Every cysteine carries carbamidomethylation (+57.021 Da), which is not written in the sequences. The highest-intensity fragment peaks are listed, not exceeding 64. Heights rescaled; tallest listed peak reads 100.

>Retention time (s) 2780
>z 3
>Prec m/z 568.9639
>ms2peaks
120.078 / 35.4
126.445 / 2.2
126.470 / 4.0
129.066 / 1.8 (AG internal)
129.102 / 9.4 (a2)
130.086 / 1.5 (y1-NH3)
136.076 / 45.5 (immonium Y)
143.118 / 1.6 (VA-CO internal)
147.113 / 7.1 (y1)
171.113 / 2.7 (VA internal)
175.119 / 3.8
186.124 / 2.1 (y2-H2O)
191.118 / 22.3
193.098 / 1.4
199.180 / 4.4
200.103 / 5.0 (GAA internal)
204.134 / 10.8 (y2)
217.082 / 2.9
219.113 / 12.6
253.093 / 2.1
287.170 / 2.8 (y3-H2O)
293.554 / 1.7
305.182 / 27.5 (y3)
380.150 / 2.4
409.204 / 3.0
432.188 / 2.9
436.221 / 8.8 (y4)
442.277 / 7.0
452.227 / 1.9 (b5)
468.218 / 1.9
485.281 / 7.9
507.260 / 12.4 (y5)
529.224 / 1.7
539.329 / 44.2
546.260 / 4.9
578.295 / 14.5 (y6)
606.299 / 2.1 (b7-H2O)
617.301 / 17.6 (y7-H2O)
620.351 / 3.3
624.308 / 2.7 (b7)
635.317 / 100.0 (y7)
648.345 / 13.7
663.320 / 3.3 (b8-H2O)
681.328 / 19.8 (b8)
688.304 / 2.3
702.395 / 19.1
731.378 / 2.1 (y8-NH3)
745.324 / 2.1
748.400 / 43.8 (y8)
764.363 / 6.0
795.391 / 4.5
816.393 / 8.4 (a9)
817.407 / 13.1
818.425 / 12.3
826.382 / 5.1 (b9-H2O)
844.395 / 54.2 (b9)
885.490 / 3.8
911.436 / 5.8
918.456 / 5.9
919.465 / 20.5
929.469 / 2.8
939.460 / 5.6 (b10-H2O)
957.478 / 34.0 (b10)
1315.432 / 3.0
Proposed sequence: GVAHSTAGYLLGAAMTGK (prob. 99%)
Modifications: none
Elemental formula: C74H121N21O23S
Calculated monoisotopic mass: 1703.8665 Da
Mass error: +2.0 ppm
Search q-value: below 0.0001
From protein: Acetyl-coenzyme A synthetase (SMACR_04207, A0A8S8ZCQ0)
Position in protein: 289-306
Measured neutral mass: 1703.870 Da
Order not fixed by the main ion series: G1-S5, T6-A7

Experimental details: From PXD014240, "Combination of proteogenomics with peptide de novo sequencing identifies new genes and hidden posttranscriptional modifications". Sample from Sordaria macrospora. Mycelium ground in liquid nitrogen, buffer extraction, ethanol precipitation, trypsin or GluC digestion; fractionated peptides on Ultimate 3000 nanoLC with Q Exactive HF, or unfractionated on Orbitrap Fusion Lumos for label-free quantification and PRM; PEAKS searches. Recorded for this sample: strain: R19027 (wild type); genotype: wild type; genome: PRJNA391581; material: mycelium; time: 7 days; medium: BMM liquid medium; method: trypsin digestion, pH 8. The digesting enzyme was trypsin.